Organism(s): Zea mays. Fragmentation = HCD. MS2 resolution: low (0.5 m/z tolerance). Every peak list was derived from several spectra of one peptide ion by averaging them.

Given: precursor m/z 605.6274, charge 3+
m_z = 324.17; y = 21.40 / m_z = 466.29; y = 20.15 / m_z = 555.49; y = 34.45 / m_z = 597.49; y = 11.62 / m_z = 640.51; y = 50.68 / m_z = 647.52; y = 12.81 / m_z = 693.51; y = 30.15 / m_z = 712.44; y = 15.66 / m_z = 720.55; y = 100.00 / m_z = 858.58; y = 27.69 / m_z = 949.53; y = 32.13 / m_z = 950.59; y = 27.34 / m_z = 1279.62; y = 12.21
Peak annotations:
y_8	949.53
y_9^2 +C(+57.02)	555.49
y_11 +GI	1279.62
y_11^2	640.51
y_12^2 +C(+57.02)	720.55
y_14^2 +LY	858.58
y_4-NH3 or y_8-H2O^2	466.29
Top candidate: VLYC(+57.02)GIC(+57.02)HTDIHQAK
Match confidence: good, 90%
Theoretical neutral mass: 1813.8604 Da
Intensity explained: 70%
Cleavages seen: 5 of 14
Residues whose order the peaks leave open: L2-Y3, G5-I6, H8-K15